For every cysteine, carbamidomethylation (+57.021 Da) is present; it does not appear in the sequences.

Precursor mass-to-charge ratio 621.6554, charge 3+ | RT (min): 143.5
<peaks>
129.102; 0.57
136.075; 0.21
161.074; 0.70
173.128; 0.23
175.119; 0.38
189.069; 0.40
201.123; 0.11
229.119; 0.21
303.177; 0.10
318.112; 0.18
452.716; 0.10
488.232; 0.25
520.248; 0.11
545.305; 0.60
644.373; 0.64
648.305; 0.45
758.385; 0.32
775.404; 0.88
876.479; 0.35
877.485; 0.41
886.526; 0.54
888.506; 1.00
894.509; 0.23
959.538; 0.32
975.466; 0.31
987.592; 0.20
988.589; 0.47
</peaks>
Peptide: RYEAQQQALMVLEQR, probability 0.99
Modifications: none
Share of listed intensity explained: 55%
Taxon: Pseudomonas putida
Measured neutral mass: 1861.944 Da
Order taken from the database: R1-A4, L12-E13
Assigned peaks:
175.12: y(1)
303.18: y(2)
545.31: y(4)
644.37: y(5)
775.40: y(6)
888.51: y(7)
959.54: y(8)
520.25: b(4)
648.31: b(5)
452.72: b(7)²⁺
975.47: b(8)
488.23: b(8)²⁺
758.39: y(6)-NH3
136.08: imm(Y)

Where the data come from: organism=Pseudomonas putida KT2440. The sample: strain: PaW85 (KT2440 isogenic); material: whole cells; genotype: wild type; medium: M9 glucose + casamino acids; time: mid-log phase. The protease here was trypsin. These spectra were measured on LTQ Orbitrap XL.